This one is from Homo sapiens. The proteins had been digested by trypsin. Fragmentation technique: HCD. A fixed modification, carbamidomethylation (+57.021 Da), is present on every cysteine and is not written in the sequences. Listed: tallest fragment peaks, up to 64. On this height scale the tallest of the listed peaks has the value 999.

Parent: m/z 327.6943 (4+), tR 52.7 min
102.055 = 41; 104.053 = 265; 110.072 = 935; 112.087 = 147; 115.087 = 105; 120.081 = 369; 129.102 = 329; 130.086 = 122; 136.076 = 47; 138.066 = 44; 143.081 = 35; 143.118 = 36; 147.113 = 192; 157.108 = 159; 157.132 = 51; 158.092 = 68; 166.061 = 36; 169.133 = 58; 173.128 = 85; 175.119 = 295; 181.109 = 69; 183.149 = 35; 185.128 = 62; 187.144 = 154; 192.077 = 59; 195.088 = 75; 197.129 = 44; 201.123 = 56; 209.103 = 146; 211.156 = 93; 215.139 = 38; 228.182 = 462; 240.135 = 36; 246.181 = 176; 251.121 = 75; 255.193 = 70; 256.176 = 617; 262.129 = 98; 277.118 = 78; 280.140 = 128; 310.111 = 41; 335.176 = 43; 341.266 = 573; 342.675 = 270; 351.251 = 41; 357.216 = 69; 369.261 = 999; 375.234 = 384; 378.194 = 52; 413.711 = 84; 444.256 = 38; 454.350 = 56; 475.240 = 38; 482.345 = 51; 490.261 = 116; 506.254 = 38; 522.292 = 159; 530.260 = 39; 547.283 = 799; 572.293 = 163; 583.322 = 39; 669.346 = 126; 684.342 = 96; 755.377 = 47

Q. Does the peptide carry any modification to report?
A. Yes. To report: deamidation on N9.

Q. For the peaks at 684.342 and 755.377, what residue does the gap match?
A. gap=71.035; residue=alanine (A); residue mass=71.037

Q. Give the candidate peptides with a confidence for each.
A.
* RVLIAAHGN(deam)SLR: 99%

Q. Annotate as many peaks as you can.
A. 110.07 [Imm-H]; 112.09 [Imm-R-NH3]; 115.09 [int(AA-CO)]; 120.08 [b_2-NH3^2+]; 143.08 [int(AA)]; 157.11 [y_1-H2O]; 157.13 [int(IA-CO)]; 158.09 [y_1-NH3]; 173.13 [int(SL-CO)]; 175.12 [y_1]; 181.11 [int(AH-CO)]; 185.13 [int(IA)]; 195.09 [int(HG)]; 201.12 [int(SL)]; 209.10 [int(AH)]; 228.18 [a_2]; 256.18 [b_2]; 280.14 [int(AAH)]; 341.27 [a_3]; 342.68 [y_6^2+]; 351.25 [b_3-H2O]; 369.26 [b_3]; 375.23 [y_3]; 378.19 [y_7^2+]; 413.71 [y_8^2+]; 454.35 [a_4]; 482.35 [b_4]; 490.26 [y_4]; 530.26 [y_5-NH3]; 547.28 [y_5]; 684.34 [y_6]; 755.38 [y_7]